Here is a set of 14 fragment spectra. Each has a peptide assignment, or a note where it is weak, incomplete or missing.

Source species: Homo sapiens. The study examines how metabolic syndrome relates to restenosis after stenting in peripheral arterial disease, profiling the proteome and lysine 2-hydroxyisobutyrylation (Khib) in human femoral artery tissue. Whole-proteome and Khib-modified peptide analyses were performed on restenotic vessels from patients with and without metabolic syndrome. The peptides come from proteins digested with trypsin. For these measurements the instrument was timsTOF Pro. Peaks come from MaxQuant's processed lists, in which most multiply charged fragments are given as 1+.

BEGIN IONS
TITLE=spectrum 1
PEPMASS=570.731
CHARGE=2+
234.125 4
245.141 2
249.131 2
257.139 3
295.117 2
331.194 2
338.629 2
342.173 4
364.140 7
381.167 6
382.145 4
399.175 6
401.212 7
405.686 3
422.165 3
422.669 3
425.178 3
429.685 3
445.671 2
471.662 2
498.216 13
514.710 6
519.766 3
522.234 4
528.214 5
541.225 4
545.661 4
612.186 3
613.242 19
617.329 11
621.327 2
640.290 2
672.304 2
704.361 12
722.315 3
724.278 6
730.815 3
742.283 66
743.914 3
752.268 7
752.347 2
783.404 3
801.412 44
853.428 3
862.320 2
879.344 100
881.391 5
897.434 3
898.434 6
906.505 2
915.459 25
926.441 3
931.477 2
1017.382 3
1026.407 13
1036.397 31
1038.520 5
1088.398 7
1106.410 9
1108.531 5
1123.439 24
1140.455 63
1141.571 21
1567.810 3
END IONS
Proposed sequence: NFHEN(deam)C(cam)YR (confident, 99%)
Calculated monoisotopic mass: 1139.4454 Da; Share of listed intensity explained: 48%
Assignments: 498.216: y(3), 613.242: y(4), 742.283: y(5), 879.344: y(6), 1026.407: y(7), 399.175: b(3), 528.214: b(4), 724.278: y(5)-H2O, 862.320: y(6)-NH3, 381.167: b(3)-H2O, 382.145: b(3)-NH3, 234.125: a(2), 1140.455: precursor

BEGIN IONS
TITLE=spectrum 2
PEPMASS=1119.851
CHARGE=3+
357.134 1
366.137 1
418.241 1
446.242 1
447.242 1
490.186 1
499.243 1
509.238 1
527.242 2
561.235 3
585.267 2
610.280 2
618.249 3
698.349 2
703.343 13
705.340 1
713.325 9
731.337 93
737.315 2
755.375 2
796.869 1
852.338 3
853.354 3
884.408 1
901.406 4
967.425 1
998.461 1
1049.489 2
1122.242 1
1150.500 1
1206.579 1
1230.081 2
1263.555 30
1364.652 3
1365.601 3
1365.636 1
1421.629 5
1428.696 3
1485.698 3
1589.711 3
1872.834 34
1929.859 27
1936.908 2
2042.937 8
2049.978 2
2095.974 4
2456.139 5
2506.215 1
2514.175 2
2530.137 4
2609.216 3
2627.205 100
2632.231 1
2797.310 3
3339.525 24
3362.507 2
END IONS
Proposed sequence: GFP(ox)GDAGLP(ox)GPP(ox)GFLGP(ox)P(ox)GPAGTP(ox)GQIDC(cam)DTDVK (unlikely, 35%)
Assignments: 737.315: y(6), 852.338: y(7), 1150.500: y(10), 1263.555: y(11), 1421.629: y(13), 1589.711: y(15), 1872.834: y(18), 1929.859: y(19), 2042.937: y(20), 2514.175: y(25), 2627.205: y(26), 2797.310: y(28), 490.186: b(5), 561.235: b(6), 618.249: b(7), 731.337: b(8), 901.406: b(10), 998.461: b(11), 1428.696: b(15), 1485.698: b(16), 1936.908: b(21), 2506.215: b(27), 2609.216: y(26)-H2O, 713.325: b(8)-H2O, 703.343: a(8), 509.238: internal P(ox)P(ox)GPAG, 585.267: internal P(ox)GPP(ox)GF

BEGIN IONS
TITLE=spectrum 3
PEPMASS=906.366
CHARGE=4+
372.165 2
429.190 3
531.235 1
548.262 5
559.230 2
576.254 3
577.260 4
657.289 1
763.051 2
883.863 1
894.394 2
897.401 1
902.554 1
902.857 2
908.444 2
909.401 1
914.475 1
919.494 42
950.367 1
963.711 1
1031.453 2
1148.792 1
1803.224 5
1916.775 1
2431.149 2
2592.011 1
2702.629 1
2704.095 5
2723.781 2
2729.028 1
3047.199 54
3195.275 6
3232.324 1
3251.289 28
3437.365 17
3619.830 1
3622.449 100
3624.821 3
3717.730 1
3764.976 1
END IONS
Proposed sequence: GQWGFPSC(cam)RPC(cam)VC(cam)N(deam)GHADEC(cam)NTHTGAC(cam)LGC(cam)R (possible, 45%) / GQWGFPSC(cam)RPC(cam)VC(cam)NGHADEC(cam)N(deam)THTGAC(cam)LGC(cam)R (unlikely, 10%)
Same sequence; the site is what is uncertain.
Assignments, taking the likeliest candidate: 894.394: y(8), 1031.453: y(9), 3047.199: y(26), 3251.289: y(28), 3437.365: y(29), 372.165: b(3), 429.190: b(4), 576.254: b(5), 2592.011: b(22), 559.230: b(5)-NH3, 548.262: a(5), 3622.449: precursor

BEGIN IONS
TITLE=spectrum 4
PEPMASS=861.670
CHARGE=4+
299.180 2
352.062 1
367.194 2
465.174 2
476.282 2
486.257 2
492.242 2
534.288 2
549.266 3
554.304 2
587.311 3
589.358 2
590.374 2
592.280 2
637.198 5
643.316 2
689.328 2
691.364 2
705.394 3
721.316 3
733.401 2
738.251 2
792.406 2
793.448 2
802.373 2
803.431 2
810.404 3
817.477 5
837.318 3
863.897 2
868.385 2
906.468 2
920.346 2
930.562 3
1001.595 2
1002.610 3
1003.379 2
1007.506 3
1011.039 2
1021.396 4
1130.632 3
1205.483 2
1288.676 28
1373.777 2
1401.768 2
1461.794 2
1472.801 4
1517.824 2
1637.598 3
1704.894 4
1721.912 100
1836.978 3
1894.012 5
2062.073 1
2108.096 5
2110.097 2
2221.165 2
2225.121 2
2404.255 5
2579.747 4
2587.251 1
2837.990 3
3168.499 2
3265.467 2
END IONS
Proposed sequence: C(cys)EEGVTVTTPSLSGAGSYLALPALTNTHHELR (probable, 85%)
Calculated monoisotopic mass: 3442.6497 Da; Share of listed intensity explained: 28%
Assignments: 554.304: y(4), 691.364: y(5), 792.406: y(6), 906.468: y(7), 1007.506: y(8), 1288.676: y(11), 1401.768: y(12), 1472.801: y(13), 793.448: y(14) 2+, 1011.039: y(19) 2+, 2108.096: y(20), 2221.165: y(21), 352.062: b(2), 637.198: b(5), 738.251: b(6), 837.318: b(7), 587.311: y(10)-H2O 2+, 920.346: b(8)-H2O, 1021.396: b(9)-H2O, 1205.483: b(11)-H2O

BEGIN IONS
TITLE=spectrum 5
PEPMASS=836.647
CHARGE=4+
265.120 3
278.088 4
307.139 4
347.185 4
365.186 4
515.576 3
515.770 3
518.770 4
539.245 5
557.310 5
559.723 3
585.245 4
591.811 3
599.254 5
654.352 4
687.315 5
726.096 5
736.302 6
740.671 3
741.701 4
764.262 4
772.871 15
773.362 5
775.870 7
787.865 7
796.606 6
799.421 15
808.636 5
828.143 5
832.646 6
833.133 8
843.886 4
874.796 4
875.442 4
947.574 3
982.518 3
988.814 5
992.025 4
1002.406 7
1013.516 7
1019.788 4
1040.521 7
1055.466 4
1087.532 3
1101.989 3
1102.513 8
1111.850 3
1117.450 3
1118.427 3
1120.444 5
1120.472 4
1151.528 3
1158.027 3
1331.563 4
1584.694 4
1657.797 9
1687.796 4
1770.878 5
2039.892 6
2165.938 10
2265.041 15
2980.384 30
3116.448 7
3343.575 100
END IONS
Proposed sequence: LNHPVTHVDQSSDNIIIETLN(deam)HEHYEC(cam)K (probable, 90%)
Calculated monoisotopic mass: 3342.5575 Da; Share of listed intensity explained: 44%
Assignments: 307.139: y(2), 599.254: y(4), 736.302: y(5), 1002.406: y(7), 1117.450: y(8), 1331.563: y(10), 843.886: y(13) 2+, 1101.989: y(18) 2+, 3116.448: y(26), 799.421: b(7), 1013.516: b(9), 772.871: b(14) 2+, 515.576: b(14) 3+, 1657.797: b(15), 1770.878: b(16), 347.185: b(3)-H2O, 3343.575: precursor

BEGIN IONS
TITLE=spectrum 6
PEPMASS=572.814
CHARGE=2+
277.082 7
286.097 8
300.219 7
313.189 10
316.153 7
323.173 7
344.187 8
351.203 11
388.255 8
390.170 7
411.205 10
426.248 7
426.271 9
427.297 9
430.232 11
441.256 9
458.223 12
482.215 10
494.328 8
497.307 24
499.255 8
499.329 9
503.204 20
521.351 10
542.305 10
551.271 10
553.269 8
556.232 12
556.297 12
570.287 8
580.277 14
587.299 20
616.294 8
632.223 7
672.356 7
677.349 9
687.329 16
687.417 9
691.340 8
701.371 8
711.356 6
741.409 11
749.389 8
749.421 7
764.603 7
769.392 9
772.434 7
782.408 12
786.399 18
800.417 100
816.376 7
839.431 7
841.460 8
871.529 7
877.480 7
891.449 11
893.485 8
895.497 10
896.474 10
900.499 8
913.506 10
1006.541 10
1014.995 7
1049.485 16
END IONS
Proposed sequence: ILAQATSDLVN (possible, 55%)
Assignments: 426.271: b(4), 497.307: b(5), 800.417: b(8), 913.506: b(9), 782.408: b(8)-H2O, 895.497: b(9)-H2O, 896.474: b(9)-NH3, 313.189: internal LAQ, 316.153: internal SDL

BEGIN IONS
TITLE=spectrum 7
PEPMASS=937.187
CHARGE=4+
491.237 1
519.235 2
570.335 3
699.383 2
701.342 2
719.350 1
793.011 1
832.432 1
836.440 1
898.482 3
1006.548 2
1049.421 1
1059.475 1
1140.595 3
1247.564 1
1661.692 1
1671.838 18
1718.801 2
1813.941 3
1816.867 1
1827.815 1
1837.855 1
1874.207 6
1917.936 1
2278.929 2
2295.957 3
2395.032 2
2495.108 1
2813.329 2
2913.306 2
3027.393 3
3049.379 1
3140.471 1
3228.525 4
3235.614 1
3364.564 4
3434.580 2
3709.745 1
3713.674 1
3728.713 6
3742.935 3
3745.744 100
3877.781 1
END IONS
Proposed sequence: YFAHSILTVSEEEWNTGETYTC(cam)VVAHEALPNR and a sodium ion in place of a proton (+21.982 Da), position not fixed by the fragments (possible, 40%)
Assignments: 570.335: y(5), 699.383: y(6), 836.440: y(7), 1006.548: y(9), 1816.867: y(16), 1917.936: y(17), 3027.393: y(26), 3140.471: y(27), 3364.564: y(29), 519.235: b(4), 719.350: b(6), 832.432: b(7), 1059.475: b(27) 3+, 701.342: b(6)-H2O, 3745.744: precursor

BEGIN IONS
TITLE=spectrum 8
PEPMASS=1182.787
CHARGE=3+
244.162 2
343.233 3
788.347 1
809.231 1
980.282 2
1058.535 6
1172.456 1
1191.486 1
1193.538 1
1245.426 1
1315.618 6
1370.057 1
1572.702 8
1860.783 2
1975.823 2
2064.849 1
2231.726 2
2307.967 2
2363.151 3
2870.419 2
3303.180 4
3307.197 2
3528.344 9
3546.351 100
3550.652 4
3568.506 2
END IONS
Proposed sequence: C(cys)SDGYYGDSTAGTSSDC(cam)QPC(cam)PC(cam)PGGSSC(cam)AVVPK (unlikely, 35%)
Assignments: 244.162: y(2), 343.233: y(3), 1058.535: y(11), 1315.618: y(13), 1572.702: y(15), 1860.783: y(17), 1975.823: y(18), 2307.967: y(22), 1370.057: y(27) 2+, 980.282: b(8), 2231.726: b(20), 3303.180: b(31), 3546.351: precursor

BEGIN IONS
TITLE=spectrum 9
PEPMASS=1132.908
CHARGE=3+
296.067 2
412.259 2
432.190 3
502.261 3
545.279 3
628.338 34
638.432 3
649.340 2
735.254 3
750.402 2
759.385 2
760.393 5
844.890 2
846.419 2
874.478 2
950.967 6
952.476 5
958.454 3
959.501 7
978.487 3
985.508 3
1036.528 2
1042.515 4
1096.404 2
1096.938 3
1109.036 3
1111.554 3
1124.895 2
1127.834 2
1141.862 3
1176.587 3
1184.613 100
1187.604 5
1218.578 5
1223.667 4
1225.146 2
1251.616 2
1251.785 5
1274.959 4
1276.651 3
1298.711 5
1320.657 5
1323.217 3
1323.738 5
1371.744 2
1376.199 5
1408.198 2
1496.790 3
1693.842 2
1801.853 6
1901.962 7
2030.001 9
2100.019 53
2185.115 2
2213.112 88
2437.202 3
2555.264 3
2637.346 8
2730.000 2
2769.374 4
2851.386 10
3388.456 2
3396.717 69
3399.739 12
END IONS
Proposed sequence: C(cys)TATNAAGTTQSHVLLLVQALPQISMPQEVR (unlikely, 35%)
Assignments: 628.338: y(5), 759.385: y(6), 846.419: y(7), 959.501: y(8), 1184.613: y(10), 649.340: y(11) 2+, 1496.790: y(13), 1323.217: y(24) 2+, 844.890: b(16) 2+, 1801.853: b(17), 950.967: b(18) 2+, 2100.019: b(20), 2213.112: b(21), 2769.374: b(26), 735.254: b(7)-NH3, 1376.199: b(26)-H2O 2+, 2185.115: a(21), 3396.717: precursor, 412.259: internal LVQA

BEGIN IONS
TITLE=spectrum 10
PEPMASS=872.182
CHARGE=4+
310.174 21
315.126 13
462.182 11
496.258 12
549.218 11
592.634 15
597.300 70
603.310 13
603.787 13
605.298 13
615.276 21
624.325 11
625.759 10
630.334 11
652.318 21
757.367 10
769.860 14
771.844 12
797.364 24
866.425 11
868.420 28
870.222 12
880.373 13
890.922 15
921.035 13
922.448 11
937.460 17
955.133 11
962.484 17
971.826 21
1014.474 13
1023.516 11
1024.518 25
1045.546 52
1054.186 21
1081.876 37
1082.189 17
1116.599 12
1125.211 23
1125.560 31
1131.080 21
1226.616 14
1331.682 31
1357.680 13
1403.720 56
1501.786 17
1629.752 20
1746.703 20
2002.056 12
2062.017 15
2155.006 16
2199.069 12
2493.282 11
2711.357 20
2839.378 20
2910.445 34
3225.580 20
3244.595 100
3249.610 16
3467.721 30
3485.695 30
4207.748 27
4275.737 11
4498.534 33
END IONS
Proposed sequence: IESSSASLAN(deam)GHTLDLNC(cam)LVASQAPHTITWYK (likely, 70%) / IESSSASLANGHTLDLN(deam)C(cam)LVASQAPHTITWYK (unlikely, 10%)
Same sequence; the site is what is uncertain.
Assignments, taking the likeliest candidate: 310.174: y(2), 496.258: y(3), 597.300: y(4), 1045.546: y(8), 1116.599: y(9), 1331.682: y(11), 1501.786: y(13), 2002.056: y(17), 2711.357: y(24), 1081.876: y(30) 3+, 2155.006: b(21), 1226.616: y(10)-H2O, 1403.720: y(25)-H2O 2+, 3225.580: y(30)-H2O, 757.367: b(8)-H2O, 3485.695: precursor

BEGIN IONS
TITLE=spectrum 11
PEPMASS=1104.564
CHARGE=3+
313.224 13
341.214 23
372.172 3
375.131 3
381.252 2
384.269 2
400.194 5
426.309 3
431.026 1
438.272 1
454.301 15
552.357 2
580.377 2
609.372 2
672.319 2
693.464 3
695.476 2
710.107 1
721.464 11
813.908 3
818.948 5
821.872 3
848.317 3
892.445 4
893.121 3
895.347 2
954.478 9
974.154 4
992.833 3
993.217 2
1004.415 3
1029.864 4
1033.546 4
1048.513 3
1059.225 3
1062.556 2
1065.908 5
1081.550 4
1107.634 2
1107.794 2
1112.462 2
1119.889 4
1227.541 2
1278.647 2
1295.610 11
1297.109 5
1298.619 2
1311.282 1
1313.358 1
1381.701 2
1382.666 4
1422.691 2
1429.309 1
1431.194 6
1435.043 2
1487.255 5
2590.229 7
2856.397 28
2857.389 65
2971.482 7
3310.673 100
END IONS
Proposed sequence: AVGIIPGIPEPC(cam)C(cam)VPDKMNSLGVLFLDENR isolated at M+1 (possible, 60%)
Assignments: 1062.556: y(9), 2590.229: y(22), 1295.610: y(22) 2+, 2857.389: y(25), 341.214: b(4), 454.301: b(5), 721.464: b(8), 400.194: y(3)-H2O, 313.224: a(4), 426.309: a(5), 693.464: a(8), 3310.673: precursor, 381.252: internal GIIP

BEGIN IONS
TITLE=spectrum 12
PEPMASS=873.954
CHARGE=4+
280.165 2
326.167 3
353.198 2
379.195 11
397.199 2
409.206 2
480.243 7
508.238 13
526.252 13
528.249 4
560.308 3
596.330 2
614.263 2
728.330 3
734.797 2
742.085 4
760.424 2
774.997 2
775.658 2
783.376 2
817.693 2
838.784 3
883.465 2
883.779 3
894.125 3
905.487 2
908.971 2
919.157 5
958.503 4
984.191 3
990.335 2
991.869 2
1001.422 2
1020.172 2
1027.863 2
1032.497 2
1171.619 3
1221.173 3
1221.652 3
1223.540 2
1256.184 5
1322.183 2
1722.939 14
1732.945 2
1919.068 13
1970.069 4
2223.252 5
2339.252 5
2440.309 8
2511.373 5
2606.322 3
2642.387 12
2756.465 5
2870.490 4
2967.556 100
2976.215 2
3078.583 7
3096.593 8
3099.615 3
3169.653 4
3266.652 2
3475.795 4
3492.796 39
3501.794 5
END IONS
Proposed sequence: EPVAEPDIMATN(deam)GVVHVITNVLQPPANRPQER (possible, 50%) / EPVAEPDIMATNGVVHVITNVLQPPAN(deam)RPQER (unlikely, 20%) / EPVAEPDIMATNGVVHVITNVLQPPANRPQ(deam)ER (unlikely, 10%)
Same sequence; the site is what is uncertain.
Assignments, taking the likeliest candidate: 1732.945: y(15), 742.085: y(20) 3+, 2339.252: y(21), 2440.309: y(22), 2511.373: y(23), 1256.184: y(23) 2+, 2642.387: y(24), 919.157: y(25) 3+, 2870.490: y(26), 2967.556: y(27), 3096.593: y(28), 3266.652: y(30), 326.167: b(3), 526.252: b(5), 3078.583: y(28)-H2O, 379.195: b(4)-H2O, 508.238: b(5)-H2O, 2606.322: b(25)-NH3, 3492.796: precursor, 528.249: internal PDIMA

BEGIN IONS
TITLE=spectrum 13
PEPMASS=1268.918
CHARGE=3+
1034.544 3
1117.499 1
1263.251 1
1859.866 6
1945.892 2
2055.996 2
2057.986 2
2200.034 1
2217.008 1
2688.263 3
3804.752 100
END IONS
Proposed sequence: PYEEGLHSVDVTYDGSPVPSSPFQVPVTEGC(cam)DPSR (possible, 60%)
Assignments: 1117.499: y(10), 1859.866: y(17), 2055.996: y(19), 2200.034: y(21), 1945.892: b(18), 2217.008: b(21), 2688.263: b(25), 1263.251: precursor-NH3 3+, 3804.752: precursor

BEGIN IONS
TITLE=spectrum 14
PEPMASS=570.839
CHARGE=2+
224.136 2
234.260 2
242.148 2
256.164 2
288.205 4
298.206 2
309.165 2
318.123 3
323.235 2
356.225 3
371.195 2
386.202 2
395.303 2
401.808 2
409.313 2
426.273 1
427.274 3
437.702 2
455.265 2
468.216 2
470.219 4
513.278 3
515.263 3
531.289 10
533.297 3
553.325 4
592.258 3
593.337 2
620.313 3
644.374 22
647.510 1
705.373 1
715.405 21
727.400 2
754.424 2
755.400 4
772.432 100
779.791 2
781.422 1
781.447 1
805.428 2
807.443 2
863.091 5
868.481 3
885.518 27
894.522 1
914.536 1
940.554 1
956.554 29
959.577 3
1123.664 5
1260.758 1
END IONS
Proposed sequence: ALALGALQN(deam)IR (probable, 85%) / ALALGALQ(deam)NIR (unlikely, 15%)
Same sequence; the site is what is uncertain.
Calculated monoisotopic mass: 1139.6663 Da; Share of listed intensity explained: 71%
Assignments, taking the likeliest candidate: 288.205: y(2), 531.289: y(4), 644.374: y(5), 715.405: y(6), 772.432: y(7), 885.518: y(8), 956.554: y(9), 256.164: b(3), 426.273: b(5), 386.202: y(3)-NH3, 513.278: y(4)-H2O, 755.400: y(7)-NH3, 242.148: internal LQ